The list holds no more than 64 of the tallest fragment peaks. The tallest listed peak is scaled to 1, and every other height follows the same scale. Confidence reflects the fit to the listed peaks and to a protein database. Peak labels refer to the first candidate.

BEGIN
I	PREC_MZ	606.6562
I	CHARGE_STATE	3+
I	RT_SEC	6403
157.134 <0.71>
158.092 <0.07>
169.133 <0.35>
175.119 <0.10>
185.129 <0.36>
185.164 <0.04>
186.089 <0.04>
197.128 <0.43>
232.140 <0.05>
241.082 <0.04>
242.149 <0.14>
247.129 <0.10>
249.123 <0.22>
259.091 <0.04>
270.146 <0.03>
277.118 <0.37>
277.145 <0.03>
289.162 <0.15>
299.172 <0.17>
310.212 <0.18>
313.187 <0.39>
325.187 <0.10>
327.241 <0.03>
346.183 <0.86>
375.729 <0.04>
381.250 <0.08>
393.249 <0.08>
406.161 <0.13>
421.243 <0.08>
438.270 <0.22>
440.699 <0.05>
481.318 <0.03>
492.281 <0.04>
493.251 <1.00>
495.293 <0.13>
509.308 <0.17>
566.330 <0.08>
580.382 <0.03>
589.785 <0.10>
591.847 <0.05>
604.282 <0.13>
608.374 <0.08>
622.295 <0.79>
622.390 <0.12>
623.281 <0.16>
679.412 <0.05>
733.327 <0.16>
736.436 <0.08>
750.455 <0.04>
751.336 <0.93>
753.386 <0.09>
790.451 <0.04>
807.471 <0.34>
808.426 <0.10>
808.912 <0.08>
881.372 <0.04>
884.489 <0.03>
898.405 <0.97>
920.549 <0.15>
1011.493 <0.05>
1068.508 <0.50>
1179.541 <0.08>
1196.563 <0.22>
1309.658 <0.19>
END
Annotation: y1 +R (175.119); y2 +G (232.140); y3 +G (289.162); y4 +G (346.183); y5 +F (493.251); y5++ (247.129); y6 +E (622.295); y7 +E (751.336); y8 +F (898.405); y9 +L (1011.493); y10 +G (1068.508); y11 +Q (1196.563); y12 +I (1309.658); y14++ +PV (753.386); b2 +AI (185.129); b3 +Q (313.187); b5 +PV (509.308); b6 +I (622.390); b7 +Q (750.455); b8 +G (807.471); b9 +L (920.549); y1-NH3 (158.092); y6-H2O (604.282); y7-H2O (733.327); y8-NH3 (881.372); y8-H2O++ (440.699); y11-NH3 (1179.541); y11-H2O++ (589.785); y15-NH3++ (808.912); b5-NH3 (492.281); b8-NH3 (790.451); a2 (157.134); int PV-CO (169.133); int QG (186.089); int PV (197.128); int EE-H2O (241.082); int IQ (242.149); int FE-CO (249.123); int EE (259.091); int FE (277.118); int IQG (299.172); int PVI (310.212); int QPV (325.187); int FEE (406.161); int IQPV (438.270); int PVIQG (495.293); int PVIQGL (608.374)
Peptide: AIQPVIQGLFEEFGGGR
Probability correct: 0.99
Mass error: -0.2 ppm | Bonds covered: 14 of 16 | Order taken from the database: A1-I2, P4-V5

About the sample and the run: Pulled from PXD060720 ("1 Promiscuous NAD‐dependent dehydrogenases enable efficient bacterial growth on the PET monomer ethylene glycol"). Source species: Paracoccus denitrificans SD1. Conditions of this sample: material: cells. Protein digestion was performed with trypsin. Note that the data were acquired on Orbitrap Exploris 480 with HCD fragmentation.